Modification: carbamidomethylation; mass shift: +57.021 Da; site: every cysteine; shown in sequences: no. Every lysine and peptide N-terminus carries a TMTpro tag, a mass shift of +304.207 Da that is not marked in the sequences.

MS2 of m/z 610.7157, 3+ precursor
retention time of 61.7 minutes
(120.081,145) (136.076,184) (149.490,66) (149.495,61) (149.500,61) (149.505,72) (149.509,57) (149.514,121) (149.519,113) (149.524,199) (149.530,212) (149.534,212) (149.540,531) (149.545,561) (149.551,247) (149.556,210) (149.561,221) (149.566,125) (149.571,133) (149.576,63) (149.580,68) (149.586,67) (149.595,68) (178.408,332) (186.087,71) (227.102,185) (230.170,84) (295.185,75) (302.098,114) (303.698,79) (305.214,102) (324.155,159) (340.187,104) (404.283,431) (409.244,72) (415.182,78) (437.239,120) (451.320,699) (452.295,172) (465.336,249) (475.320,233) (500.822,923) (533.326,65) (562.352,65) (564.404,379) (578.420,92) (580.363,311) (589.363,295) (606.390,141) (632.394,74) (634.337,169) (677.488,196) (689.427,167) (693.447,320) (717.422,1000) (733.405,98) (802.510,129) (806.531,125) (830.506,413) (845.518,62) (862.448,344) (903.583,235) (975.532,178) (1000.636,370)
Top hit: VANQIPPEILK
Reliability: 0.99
Modified residues: only the fixed ones
Formula: C72[13C]14H146N16[15N]4O22
Monoisotopic mass: 1829.1272 Da
Share of listed intensity explained: 49%
Source protein: 2-(3-amino-3-carboxypropyl)histidine synthase subunit 1 (DPH1, Q9BZG8)
Residues: 28-38
Observed mass: 1829.125 Da
Fragment matches: y1 (451.320) | y2 (564.404) | y3 (677.488) | y4 (806.531) | y5 (903.583) | y5(2+) (452.295) | y6 (1000.636) | y6(2+) (500.822) | b1 (404.283) | b2 (475.320) | b3 (589.363) | b4 (717.422) | b5 (830.506) | a4 (689.427) | a5 (802.510) | internal-AN (186.087) | internal-PE (227.102) | internal-PPE (324.155) | internal-PEI (340.187) | internal-IPPE (437.239) | cleaved tag (305.214)

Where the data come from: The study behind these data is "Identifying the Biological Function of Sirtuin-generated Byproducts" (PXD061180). Source species: Homo sapiens. Conditions of this sample: strain: HCT116; material: cell lysate; extract: soluble fraction after 48-58 °C heat gradient; multiplexed treatments: water control, O-acetyl-ADP-ribose, ADP-ribose, nicotinamide, NAD, AMP (1 mM each). enzyme=trypsin. Spectra were acquired by HCD fragmentation; the instrument was Orbitrap Fusion Lumos.